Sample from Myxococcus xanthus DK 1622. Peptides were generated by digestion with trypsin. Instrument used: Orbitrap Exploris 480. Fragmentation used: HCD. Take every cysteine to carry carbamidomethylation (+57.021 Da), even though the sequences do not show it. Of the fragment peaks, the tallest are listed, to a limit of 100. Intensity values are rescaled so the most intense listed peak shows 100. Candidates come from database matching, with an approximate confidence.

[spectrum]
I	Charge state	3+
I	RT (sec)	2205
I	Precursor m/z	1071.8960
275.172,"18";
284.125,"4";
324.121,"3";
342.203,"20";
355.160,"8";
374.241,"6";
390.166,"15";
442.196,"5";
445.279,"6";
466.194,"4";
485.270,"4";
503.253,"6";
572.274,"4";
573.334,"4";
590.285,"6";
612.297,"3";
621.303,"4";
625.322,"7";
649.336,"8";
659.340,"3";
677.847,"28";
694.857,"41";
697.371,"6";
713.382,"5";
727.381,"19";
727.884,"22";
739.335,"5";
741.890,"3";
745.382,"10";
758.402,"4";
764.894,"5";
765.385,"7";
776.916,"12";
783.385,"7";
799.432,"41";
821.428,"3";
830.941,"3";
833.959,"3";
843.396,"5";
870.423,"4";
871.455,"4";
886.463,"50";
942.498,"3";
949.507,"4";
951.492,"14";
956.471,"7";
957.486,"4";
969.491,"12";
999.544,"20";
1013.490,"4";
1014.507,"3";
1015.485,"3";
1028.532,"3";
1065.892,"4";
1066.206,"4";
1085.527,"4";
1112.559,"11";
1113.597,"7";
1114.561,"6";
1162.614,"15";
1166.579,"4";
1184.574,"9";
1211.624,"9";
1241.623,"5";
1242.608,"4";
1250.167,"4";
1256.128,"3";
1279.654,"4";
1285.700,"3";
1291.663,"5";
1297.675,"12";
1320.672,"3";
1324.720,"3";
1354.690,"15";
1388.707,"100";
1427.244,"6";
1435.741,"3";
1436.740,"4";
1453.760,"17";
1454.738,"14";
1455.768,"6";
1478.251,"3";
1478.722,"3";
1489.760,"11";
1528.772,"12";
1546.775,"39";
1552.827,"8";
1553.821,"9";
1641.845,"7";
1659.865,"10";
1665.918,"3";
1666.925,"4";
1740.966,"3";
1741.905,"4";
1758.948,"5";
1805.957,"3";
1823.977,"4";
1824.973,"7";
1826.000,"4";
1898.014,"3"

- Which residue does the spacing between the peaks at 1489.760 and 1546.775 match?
  Measured gap 57.015 versus residue mass 57.021: a match to glycine (G).

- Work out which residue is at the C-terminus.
  K, that is, lysine.

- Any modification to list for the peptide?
  None.

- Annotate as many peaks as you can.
  y(3) +GAK 275.172, y(4) +V 374.241, y(5) +A 445.279, y(6) +Q 573.334, y(8) +PE 799.432, y(9) +S 886.463, y(10) +L 999.544, y(11) +Y 1162.614, y(12) +E 1291.663, y(13) +P 1388.707, y(13)++ 694.857, y(14) +T 1489.760, y(14)++ 745.382, y(15) +G 1546.775, y(16) +L 1659.865, y(17) +V 1758.948, y(29)++ 1436.740, b(3) +LVE 342.203, b(6) +PDA 625.322, y(15)-H2O 1528.772, y(15)-H2O++ 764.894, y(15)-NH3++ 765.385, y(16)-H2O 1641.845, y(16)-H2O++ 821.428, y(17)-NH3 1741.905, y(17)-NH3++ 871.455, y(19)-NH3 1898.014, y(19)-NH3++ 949.507, precursor-H2O+++ 1065.892, precursor-NH3+++ 1066.206, int(PDA) 284.125, int(PEQ) 355.160, int(PEY) 390.166, int(SPEQ) 442.196, int(PEYL) 503.253, int(PEYLS) 590.285

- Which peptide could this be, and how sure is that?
  LVEPDASSSVSQVGVVLGTPEYLSPEQAVGAK (fairly high, 90%)

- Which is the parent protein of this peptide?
  Protein kinase (BHS09_32265, A0AAE6G647), residues 139 to 170.

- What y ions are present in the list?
  y3, y4, y5, y6, y8, y9, y10, y11, y12, y13, y14, y15, y16, y17 and y29.

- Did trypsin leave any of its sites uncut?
  No missed cleavages.

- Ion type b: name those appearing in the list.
  b3 and b6.